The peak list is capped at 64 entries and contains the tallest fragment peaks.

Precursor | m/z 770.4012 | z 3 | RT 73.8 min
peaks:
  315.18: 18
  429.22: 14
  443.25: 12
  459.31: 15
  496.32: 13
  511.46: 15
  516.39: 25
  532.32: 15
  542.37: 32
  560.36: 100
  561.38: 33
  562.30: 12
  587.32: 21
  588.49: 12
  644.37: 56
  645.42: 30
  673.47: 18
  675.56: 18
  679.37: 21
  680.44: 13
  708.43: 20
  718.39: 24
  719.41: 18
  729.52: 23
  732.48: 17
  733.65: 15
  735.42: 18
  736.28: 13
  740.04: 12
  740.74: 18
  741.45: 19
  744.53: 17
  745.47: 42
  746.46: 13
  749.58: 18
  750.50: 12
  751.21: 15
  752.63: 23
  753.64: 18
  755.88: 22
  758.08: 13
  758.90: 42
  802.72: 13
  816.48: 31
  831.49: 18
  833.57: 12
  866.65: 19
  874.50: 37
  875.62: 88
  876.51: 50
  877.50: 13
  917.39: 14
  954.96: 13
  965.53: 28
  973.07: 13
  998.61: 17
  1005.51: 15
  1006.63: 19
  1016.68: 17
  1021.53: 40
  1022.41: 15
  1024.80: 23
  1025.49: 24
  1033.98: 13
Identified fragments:
315.18,y3
459.31,y5
516.39,y6
587.32,y7
644.37,y8
745.47,y9
874.50,y10
1021.53,y11
511.46,y11²⁺
875.62,y19²⁺
560.36,b5
718.39,b14²⁺
833.57,b16²⁺
443.25,b4-H2O
542.37,b5-H2O
532.32,a5
561.38,b5+i
645.42,y8+i
746.46,y9+i
1022.41,y11+i
Peptide matches:
1) M[+15.9949]LSIVPLM[+15.9949]SGGGLFETGAGGSAPK, probability 0.90
Formula: C100H165N25O33S2
Calculated mass: 2308.1443 Da
Mass error: +16.2 ppm
Backbone bonds with an ion: 9 of 23

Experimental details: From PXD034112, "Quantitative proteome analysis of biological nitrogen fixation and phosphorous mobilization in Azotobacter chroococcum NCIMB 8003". Conditions of this sample: organism: Azotobacter chroococcum; strain: NCIMB 8003; material: cells. The protease here was trypsin. Mass spectrometer Orbitrap Fusion, fragmentation CID. Low-resolution MS/MS; allow 0.5 m/z on fragment masses.